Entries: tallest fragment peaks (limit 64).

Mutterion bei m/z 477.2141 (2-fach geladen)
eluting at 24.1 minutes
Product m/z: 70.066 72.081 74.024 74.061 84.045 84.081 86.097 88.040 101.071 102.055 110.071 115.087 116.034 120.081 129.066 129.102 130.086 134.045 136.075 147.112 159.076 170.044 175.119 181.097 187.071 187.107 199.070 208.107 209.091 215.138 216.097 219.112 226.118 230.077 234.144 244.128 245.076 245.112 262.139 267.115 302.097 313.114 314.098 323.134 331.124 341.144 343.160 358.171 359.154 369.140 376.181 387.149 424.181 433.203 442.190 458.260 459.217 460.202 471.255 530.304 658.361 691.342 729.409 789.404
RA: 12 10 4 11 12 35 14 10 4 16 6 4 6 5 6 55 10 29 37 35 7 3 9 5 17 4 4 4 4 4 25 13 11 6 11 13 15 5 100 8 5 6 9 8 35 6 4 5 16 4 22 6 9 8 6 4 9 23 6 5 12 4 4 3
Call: no peptide assigned
Neutral mass: 952.414 Da

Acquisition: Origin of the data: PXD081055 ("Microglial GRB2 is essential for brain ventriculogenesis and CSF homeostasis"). The sample material stems from Mus musculus. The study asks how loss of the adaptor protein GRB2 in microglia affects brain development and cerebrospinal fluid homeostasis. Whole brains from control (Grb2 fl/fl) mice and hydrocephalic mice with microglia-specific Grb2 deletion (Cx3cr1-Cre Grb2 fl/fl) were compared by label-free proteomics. Conditions of this sample: material: whole brain; genotype: wild type (Grb2 fl/fl control). enzyme=trypsin. Which instrument and fragmentation? Q Exactive Plus and HCD.